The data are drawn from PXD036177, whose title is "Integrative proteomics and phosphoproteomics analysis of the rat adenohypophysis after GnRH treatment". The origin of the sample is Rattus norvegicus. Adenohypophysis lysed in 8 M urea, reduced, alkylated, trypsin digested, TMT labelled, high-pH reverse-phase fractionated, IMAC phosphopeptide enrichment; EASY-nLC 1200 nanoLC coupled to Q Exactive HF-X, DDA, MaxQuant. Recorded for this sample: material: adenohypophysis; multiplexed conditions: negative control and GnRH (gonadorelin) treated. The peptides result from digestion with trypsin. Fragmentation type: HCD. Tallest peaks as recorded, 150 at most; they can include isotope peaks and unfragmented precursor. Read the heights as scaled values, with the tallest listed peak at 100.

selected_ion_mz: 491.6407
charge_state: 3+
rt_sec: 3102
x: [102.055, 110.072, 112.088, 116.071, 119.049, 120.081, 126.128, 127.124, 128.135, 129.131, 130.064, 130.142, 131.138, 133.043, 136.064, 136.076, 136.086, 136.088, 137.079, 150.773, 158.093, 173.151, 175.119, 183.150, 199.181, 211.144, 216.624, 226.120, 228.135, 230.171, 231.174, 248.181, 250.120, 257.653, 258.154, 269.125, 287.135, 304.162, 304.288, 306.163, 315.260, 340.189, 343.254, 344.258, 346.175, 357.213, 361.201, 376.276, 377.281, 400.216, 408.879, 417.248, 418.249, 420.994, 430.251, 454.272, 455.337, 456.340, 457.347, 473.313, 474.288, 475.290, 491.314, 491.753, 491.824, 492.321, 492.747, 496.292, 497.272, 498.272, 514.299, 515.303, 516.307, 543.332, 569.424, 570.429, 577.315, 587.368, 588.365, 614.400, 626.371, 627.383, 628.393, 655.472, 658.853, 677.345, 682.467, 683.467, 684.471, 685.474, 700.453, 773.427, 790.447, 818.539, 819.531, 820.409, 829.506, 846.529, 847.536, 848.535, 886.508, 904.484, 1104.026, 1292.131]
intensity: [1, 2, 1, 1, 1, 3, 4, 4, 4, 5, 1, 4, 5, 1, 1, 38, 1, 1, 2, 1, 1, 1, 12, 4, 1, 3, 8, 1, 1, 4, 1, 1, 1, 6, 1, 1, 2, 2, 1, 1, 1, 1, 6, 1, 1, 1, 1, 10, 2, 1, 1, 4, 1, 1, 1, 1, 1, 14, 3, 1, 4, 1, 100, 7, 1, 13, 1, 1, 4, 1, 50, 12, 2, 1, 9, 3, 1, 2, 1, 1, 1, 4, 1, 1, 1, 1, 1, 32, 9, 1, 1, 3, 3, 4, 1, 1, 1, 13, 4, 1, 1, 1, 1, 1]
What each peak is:
* 175.12 = y1 +R
* 304.16 = y2 +E
* 417.25 = y3 +L
* 514.30 = y4 +P
* 257.65 = y4++
* 627.38 = y5 +L
* 790.45 = y6 +Y
* 904.48 = y7 +N
* 343.25 = b1 +(tmt)-I
* 456.34 = b2 +L
* 569.42 = b3 +L
* 683.47 = b4 +N
* 846.53 = b5 +Y
* 158.09 = y1-NH3
* 287.14 = y2-NH3
* 400.22 = y3-NH3
* 496.29 = y4-H2O
* 497.27 = y4-NH3
* 773.43 = y6-NH3
* 829.51 = b5-NH3
* 315.26 = a1
* 655.47 = a4
* 818.54 = a5
* 183.15 = int. LP-CO
* 211.14 = int. LP
* 228.14 = int. LN
* 340.19 = int. PLE
* 102.06 = imm. E
* 112.09 = imm. R-NH3
* 136.08 = imm. Y
* 230.17 = tag ion
* 126.13 = tag reporter
* 127.12 = tag reporter
* 128.14 = tag reporter
* 129.13 = tag reporter
* 130.14 = tag reporter
* 131.14 = tag reporter
* 137.08 = imm. Y M+1
* 231.17 = tag ion M+1
* 258.15 = y4++ M+1
* 344.26 = b1 M+1
* 418.25 = y3 M+1
* 457.35 = b2 M+1
* 498.27 = y4-NH3 M+1
* 515.30 = y4 M+1
* 516.31 = y4 M+2
* 570.43 = b3 M+1
* 684.47 = b4 M+1
* 685.47 = b4 M+2
* 847.54 = b5 M+1
* 848.54 = b5 M+2
Leading candidate: (tmt)-ILLNYLPLER, secure
Modifications: a TMT 6/10/11-plex tag on the N-terminus
Chemical formula: C67[13C]4H118N15[15N]O17
Theoretical neutral mass: 1471.8965 Da
Explained intensity: 61%
Observed mass: 1471.900 Da
Order taken from the database: none